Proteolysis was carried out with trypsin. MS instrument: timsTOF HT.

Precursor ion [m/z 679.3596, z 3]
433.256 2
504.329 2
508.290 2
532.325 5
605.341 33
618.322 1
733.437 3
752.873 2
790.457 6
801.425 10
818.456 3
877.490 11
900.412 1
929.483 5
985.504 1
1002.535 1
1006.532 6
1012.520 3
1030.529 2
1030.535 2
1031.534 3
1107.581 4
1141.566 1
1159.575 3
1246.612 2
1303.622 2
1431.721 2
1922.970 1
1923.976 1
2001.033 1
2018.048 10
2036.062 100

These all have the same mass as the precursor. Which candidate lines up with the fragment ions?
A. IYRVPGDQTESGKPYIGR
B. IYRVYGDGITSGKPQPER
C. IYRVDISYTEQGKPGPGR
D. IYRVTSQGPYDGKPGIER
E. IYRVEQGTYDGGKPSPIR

Choose A, IYRVPGDQTESGKPYIGR. Matches (b and y ions) = 19 for A, 4 for B, 4 for C, 5 for D and 4 for E.

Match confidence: very strong
Annotated peaks: 433.256: b3 | 504.329: a4 | 508.290: y4 | 532.325: b4 | 605.341: y5 | 618.322: y11++ | 733.437: y6 | 752.873: y14++ | 790.457: y7 | 801.425: b7 | 877.490: y8 | 929.483: b8 | 1002.535: a9 | 1006.532: y9 | 1012.520: b9-H2O | 1030.529: b9 | 1031.534: b9 isotope | 1107.581: y10 | 1141.566: b10-H2O | 1159.575: b10 | 1246.612: b11 | 1303.622: b12 | 1431.721: b13 | 1922.970: y17 | 1923.976: y17 isotope | 2036.062: precursor